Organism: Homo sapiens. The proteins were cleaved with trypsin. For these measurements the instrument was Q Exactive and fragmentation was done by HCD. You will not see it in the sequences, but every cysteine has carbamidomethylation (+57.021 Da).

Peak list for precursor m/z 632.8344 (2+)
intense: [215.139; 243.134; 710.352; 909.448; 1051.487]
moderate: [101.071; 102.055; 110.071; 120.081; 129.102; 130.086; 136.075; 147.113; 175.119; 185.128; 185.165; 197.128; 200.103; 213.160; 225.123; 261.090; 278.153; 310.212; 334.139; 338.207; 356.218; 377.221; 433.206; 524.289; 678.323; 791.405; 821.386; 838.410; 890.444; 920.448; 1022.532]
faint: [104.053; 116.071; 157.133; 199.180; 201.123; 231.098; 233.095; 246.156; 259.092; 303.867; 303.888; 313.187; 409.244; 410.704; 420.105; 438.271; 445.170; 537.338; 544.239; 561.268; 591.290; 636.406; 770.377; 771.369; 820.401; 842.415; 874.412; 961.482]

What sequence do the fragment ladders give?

From precursor m/z 632.8344 and charge 2+, the neutral mass comes to 1263.654 Da.

y series, C-terminal residue first, counted from water plus a proton (19.018):
y1 147.113: +128.095 = K
y2 278.153: +131.040 = M
y3 377.221: +99.068 = V
y4 524.289: +147.068 = F
y ion 710.352: +186.063 = perhaps W, or A + D, or E + G (order unknown)
y ion 838.410: +128.058 = Q
y ion 909.448: +71.038 = A
y ion 1022.532: +113.084 = L/I
The gap from the last y ion to the whole peptide (MH+) is 242.13, which corresponds to perhaps E + L/I, or K + N (order unknown)

b series, read from the N-terminus, starting from a proton (1.007):
b2 243.134: +242.127 = perhaps E + L/I, or K + N (order unknown)
b3 356.218: +113.084 = L/I

These singly charged ions give only part of the sequence: {242.127}LAQ{186.063}FVMK. L = Leu or Ile.

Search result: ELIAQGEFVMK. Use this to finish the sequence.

Gap 242.127 -> EL (242.127)
Gap 186.063 -> GE (186.064)
Peptide mass: 1263.653 Da (calculated).

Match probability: 0.99
Peak labels: y8 909.448; a2 215.139; b2 243.134; y6 710.352; y1-H2O 129.102; y7 838.410; y9 1022.532; y7-NH3 821.386; b3-H2O 338.207; imm. F 120.081; y1 147.113; y2 278.153; b2-H2O 225.123; y4 524.289; y3 377.221; b3 356.218; internal-IA 185.128; internal-GEFV 433.206; internal-GEF 334.139; internal-AQ 200.103; y1-NH3 130.086; imm. Q 101.071; a1 102.055; internal-IA-CO 157.133; imm. M 104.053; y7-H2O(2+) 410.704; y7-H2O 820.401; internal-IAQ 313.187; b4-H2O 409.244